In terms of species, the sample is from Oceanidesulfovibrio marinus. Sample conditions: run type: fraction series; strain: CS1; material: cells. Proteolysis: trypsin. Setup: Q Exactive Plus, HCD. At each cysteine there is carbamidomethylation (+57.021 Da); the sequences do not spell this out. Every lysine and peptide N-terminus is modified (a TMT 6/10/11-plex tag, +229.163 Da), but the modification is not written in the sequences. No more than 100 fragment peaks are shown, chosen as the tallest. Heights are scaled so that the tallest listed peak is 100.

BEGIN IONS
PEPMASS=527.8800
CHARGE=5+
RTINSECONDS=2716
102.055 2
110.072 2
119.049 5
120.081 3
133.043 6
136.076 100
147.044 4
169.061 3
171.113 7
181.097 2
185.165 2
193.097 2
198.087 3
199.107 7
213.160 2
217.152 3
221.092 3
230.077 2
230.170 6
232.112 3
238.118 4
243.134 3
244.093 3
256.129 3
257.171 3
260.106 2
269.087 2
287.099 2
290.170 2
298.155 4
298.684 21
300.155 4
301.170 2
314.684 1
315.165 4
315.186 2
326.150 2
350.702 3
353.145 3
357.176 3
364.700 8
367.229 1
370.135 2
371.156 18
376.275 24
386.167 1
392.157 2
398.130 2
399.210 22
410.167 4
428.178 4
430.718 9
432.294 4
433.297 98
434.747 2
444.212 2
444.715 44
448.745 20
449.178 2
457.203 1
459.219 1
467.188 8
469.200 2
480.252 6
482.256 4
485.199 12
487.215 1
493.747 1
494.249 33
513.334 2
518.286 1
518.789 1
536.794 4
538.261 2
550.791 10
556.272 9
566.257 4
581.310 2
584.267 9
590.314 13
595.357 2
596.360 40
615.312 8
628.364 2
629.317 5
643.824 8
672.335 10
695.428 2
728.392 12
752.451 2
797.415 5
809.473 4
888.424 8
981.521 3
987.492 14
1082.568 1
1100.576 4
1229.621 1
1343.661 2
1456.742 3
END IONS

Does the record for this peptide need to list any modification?
No reportable modification.

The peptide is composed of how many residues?
The peptide has 21 residues.

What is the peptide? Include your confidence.
HDFVCVIEGGLPTGDGGVYGK
Confidence: almost certain

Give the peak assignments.
376.275 y1, 433.297 y2, 217.152 y2++, 596.360 y3, 298.684 y3++, 695.428 y4, 752.451 y5, 809.473 y6, 981.521 y8, 1082.568 y9, 590.314 y10++, 367.229 b1, 482.256 b2, 315.165 b3++, 728.392 b4, 364.700 b4++, 888.424 b5, 444.715 b5++, 987.492 b6, 494.249 b6++, 1100.576 b7, 550.791 b7++, 1229.621 b8, 615.312 b8++, 643.824 b9++, 1343.661 b10, 672.335 b10++, 1456.742 b11, 290.170 y3-NH3++, 581.310 y10-H2O++, 171.113 int GL, 181.097 int PT-H2O, 185.165 int VI-CO, 193.097 int YG-CO, 199.107 int PT, 213.160 int VI, 221.092 int YG, 230.077 int GDG, 232.112 int VC-CO, 238.118 int PTG-H2O, 243.134 int IE, 244.093 int EGG, 256.129 int PTG, 260.106 int VC, 287.099 int GDGG, 300.155 int IEG, 357.176 int IEGG, 371.156 int PTGD, 428.178 int PTGDG, 485.199 int PTGDGG, 102.055 Imm-E, 110.072 Imm-H, 120.081 Imm-F, 133.043 Imm-C(cam), 136.076 Imm-Y, 230.170 intact tag

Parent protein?
cytochrome-c3 hydrogenase (DQK91_07030, A0A6P1ZIM3), residues 116 to 136.

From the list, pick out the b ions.
b1, b2, b3, b4, b5, b6, b7, b8, b9, b10 and b11.

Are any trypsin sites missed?
No, none.